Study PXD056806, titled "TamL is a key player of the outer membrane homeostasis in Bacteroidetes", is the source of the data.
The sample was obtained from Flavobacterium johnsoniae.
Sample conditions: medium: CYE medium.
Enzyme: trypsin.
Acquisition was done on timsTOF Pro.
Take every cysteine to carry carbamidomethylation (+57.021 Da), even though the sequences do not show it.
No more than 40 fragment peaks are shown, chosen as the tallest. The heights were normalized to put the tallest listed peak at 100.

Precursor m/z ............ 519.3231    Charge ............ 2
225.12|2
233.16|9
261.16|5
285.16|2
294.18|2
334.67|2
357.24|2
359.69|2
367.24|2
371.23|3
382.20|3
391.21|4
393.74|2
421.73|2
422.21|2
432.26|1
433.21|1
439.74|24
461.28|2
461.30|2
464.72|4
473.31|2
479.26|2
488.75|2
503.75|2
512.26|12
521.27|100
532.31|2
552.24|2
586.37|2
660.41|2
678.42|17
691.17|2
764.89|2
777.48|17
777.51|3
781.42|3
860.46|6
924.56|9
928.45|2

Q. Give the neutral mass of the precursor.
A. Subtract 1.00728 from the m/z and multiply the result by 2: 1036.632 Da.

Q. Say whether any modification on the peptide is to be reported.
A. No reportable modification.

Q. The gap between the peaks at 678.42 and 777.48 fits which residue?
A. It works out to 99.06, which fits valine (V) (residue mass 99.07).

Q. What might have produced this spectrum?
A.
  LFVTVALFK	almost certain, 99%

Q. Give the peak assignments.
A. {"233.16": "a2", "261.16": "b2", "294.18": "y2", "371.23": "VTVA internal", "461.28": "b4", "660.41": "y6-H2O", "678.42": "y6", "777.48": "y7", "924.56": "y8"}

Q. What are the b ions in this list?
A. b2 and b4.

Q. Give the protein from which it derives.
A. TonB-dependent receptor (BKM63_19530, A0A1J7BN65), residues 635 to 643; it is shared, with other genes numbering 1.